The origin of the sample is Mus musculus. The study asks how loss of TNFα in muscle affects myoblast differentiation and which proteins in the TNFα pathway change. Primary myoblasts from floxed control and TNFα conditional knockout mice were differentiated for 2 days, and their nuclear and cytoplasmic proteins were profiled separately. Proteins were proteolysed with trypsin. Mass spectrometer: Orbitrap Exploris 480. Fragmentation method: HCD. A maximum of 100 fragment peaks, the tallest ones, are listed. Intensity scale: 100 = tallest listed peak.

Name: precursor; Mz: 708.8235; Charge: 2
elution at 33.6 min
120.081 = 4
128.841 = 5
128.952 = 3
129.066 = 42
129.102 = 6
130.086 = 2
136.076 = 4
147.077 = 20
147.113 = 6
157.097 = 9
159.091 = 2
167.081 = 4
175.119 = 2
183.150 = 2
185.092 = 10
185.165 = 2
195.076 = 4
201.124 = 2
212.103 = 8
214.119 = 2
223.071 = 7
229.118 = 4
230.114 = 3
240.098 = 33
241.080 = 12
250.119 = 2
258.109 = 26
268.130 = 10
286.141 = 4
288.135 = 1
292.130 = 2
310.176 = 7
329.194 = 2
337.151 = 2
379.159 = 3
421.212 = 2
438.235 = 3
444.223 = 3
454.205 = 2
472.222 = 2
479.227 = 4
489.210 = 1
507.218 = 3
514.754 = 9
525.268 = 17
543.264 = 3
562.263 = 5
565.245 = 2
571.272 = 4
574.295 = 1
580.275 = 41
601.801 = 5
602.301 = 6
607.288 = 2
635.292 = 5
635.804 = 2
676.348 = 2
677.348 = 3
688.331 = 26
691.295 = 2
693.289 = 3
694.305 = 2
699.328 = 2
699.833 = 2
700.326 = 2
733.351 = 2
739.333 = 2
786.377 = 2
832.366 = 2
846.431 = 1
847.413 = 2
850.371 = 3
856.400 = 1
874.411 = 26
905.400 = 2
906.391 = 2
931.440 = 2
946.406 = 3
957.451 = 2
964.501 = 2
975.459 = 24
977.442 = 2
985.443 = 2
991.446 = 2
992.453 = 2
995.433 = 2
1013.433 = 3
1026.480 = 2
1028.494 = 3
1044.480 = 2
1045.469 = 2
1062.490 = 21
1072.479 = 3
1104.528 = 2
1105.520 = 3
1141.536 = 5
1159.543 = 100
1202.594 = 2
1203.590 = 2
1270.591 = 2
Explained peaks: 147.113 y1 +K; 310.176 y2 +Y; 438.235 y3 +Q; 525.268 y4 +S; 688.331 y5 +Y; 874.411 y6 +W; 975.459 y7 +T; 1062.490 y8 +S; 1159.543 y9 +P; 580.275 y9++; 258.109 b2 +EQ; 129.102 y1-H2O; 130.086 y1-NH3; 421.212 y3-NH3; 856.400 y6-H2O; 957.451 y7-H2O; 479.227 y7-H2O++; 1044.480 y8-H2O; 1045.469 y8-NH3; 1141.536 y9-H2O; 571.272 y9-H2O++; 240.098 b2-H2O; 241.080 b2-NH3; 337.151 b3-H2O; 230.114 a2; 157.097 int. PS-CO; 167.081 int. PS-H2O; 185.092 int. PS; 268.130 int. PST-H2O; 286.141 int. PST; 288.135 int. TW; 292.130 int. QY; 379.159 int. YSQ; 472.222 int. PSTW; 565.245 int. WYSQ; 136.076 immonium Y; 159.091 immonium W
Candidate sequences:
1. EQPSTWYSQYK | high
Mods: none
Calculated monoisotopic mass: 1415.6357 Da
Error: -2.3 ppm
Bonds covered: 9 of 10
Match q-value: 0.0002
Source protein: Isoform 2 of Collagen alpha-1(V) chain (Col5a1, O88207-2)
Taxon: Mus musculus